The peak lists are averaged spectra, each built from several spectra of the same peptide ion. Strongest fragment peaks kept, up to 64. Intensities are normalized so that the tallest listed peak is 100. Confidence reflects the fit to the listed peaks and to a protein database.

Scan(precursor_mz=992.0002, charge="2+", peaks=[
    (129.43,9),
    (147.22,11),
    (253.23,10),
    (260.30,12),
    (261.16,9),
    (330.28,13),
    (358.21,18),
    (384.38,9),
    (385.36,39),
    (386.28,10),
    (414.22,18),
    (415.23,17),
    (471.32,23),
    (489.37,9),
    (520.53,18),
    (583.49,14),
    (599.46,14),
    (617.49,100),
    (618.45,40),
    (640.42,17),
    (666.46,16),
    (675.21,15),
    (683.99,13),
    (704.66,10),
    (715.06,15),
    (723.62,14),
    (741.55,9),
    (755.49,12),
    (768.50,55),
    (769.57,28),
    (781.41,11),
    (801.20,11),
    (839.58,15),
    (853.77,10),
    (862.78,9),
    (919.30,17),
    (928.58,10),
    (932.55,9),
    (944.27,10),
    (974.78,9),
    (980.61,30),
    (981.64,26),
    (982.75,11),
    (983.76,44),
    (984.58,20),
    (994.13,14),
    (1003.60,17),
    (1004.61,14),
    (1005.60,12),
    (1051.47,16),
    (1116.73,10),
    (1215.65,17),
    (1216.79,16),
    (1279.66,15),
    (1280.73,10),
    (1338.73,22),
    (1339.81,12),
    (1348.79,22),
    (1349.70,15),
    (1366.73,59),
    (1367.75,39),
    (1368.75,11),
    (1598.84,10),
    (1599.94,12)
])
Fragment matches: y1 +K (147.22), y2 +L (260.30), y4 +PY (520.53), y5 +P (617.49), y8 +NNS (932.55), y9 +A (1003.60), y11 +PD (1215.65), y15 (1598.84), b3 +LRD (385.36), b5 +PT (583.49), b6 +G (640.42), b7 +Q (768.50), b9 +PD (980.61), b10 +A (1051.47), b12 +NN (1279.66), b13 +S (1366.73), b13(2+) (683.99), y5-18 (599.46), b2-17 (253.23), b13-18 (1348.79), a13 (1338.73), b3 iso1 (386.28), y5 iso1 (618.45), b7 iso1 (769.57), y9 iso1 (1004.61), y11 iso1 (1216.79), b12 iso1 (1280.73), b13 iso1 (1367.75), y15 iso1 (1599.94)
Best hit: LRDPTGQPDANNSPPYLK (very strong, 99%)
Explained intensity: 58%
Backbone bonds with an ion: 11 of 17
Order not fixed by the main ion series: L1-D3, P4-T5, P8-D9, P15-Y16

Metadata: organism=Zea mays. The data were collected using HCD fragmentation. Expect fragment mass errors of up to 0.5 m/z.